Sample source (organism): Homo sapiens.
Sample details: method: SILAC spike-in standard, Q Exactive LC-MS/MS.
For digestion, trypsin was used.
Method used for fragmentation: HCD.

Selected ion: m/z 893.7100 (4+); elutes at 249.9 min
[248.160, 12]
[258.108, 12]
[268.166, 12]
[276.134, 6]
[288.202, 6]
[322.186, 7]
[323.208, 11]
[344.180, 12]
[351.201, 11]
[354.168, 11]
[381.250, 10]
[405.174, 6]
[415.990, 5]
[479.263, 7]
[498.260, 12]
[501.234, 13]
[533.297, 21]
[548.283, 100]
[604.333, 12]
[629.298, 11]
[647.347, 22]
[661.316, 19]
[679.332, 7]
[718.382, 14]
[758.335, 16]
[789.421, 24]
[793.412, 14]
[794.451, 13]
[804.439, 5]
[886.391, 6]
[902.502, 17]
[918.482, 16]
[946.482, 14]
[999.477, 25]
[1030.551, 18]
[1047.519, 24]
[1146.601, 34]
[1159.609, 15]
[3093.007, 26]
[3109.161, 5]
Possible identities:
1. TELATYPGIIVSN[+0.9840]IC[+57.0215]PGPVQSNIVENSLAGEVTK (0.30)
2. TELATYPGIIVSNIC[+57.0215]PGPVQSN[+0.9840]IVENSLAGEVTK (0.25)
3. TELATYPGIIVSNIC[+57.0215]PGPVQ[+0.9840]SNIVENSLAGEVTK (0.25)
4. TELATYPGIIVSNIC[+57.0215]PGPVQSNIVENSLAGEVTK isolated at M+1 (0.10)
Source protein: Dehydrogenase/reductase SDR family member 7 (DHRS7, Q9Y394) | Protein positions: 219-252 | Neutral mass: 3570.811 Da
Identified fragments for the leading candidate: 248.160 (y2+); 258.108 (int(AGE)); 268.166 (int(PGI)); 344.180 (b3+); 351.201 (int(PGPV)); 381.250 (int(PGII)); 479.263 (int(PGPVQ)); 498.260 (b5-H2O+); 533.297 (y5+); 604.333 (y6+); 661.316 (b6-H2O+); 679.332 (b6+); 804.439 (y8+); 918.482 (y9+); 946.482 (b9+); 1047.519 (y10+); 1146.601 (y11+)